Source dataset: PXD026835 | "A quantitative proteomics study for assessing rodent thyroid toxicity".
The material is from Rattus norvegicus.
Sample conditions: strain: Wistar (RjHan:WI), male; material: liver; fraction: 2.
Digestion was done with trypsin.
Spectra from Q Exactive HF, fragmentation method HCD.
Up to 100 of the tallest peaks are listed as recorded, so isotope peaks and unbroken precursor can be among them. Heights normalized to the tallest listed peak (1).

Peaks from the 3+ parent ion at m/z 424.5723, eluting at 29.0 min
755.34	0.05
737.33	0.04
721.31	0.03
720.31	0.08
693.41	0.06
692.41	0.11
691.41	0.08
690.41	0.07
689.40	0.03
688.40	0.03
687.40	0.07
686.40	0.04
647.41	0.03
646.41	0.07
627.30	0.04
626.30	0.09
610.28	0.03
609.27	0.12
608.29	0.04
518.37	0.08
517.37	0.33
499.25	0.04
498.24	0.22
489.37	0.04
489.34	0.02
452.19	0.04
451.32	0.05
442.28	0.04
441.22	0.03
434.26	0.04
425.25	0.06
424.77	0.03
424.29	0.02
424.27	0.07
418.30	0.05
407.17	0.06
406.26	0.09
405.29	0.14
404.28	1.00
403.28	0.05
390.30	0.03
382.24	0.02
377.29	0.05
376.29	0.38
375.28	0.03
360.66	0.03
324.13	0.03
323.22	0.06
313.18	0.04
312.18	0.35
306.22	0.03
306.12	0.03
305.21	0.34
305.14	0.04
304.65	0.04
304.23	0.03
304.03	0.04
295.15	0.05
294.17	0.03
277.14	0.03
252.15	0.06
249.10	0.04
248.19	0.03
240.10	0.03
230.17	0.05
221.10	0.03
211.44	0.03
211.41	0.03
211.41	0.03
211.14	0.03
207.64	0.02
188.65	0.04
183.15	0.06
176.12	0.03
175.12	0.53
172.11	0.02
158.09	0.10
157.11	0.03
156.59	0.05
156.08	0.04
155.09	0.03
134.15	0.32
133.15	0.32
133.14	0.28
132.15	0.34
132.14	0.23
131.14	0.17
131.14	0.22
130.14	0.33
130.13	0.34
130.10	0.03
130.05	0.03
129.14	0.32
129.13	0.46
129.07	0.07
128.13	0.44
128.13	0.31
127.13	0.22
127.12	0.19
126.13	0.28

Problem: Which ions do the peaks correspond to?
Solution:
  175.12 y1 +R
  312.18 y2 +H
  156.59 y2(2+)
  441.22 y3 +E
  498.24 y4 +G
  626.30 y5 +Q
  755.34 y6 +E
  404.28 b1 +[TMTpro]-V
  517.37 b2 +L
  646.41 b3 +E
  157.11 y1-18
  158.09 y1-17
  294.17 y2-18
  295.15 y2-17
  608.29 y5-18
  609.27 y5-17
  304.65 y5-18(2+)
  305.14 y5-17(2+)
  737.33 y6-18
  376.29 a1
  489.37 a2
  306.12 internal GEH-18
  324.13 internal GEH
  452.19 internal QGEH
  305.21 cleaved tag
  126.13 reporter ion
  127.12 reporter ion
  127.13 reporter ion
  128.13 reporter ion
  128.13 reporter ion
  129.13 reporter ion
  129.14 reporter ion
  130.13 reporter ion
  130.14 reporter ion
  131.14 reporter ion
  131.14 reporter ion
  132.14 reporter ion
  132.15 reporter ion
  133.14 reporter ion
  133.15 reporter ion
  134.15 reporter ion
  176.12 y1 M+1
  306.22 cleaved tag M+1
  313.18 y2 M+1
  377.29 a1 M+1
  405.29 b1 M+1
  499.25 y4 M+1
  518.37 b2 M+1
  610.28 y5-17 M+1
  627.30 y5 M+1
  647.41 b3 M+1

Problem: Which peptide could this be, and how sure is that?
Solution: [TMTpro]-VLEQGEHR
Conf.: almost certain

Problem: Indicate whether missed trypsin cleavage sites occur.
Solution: Zero.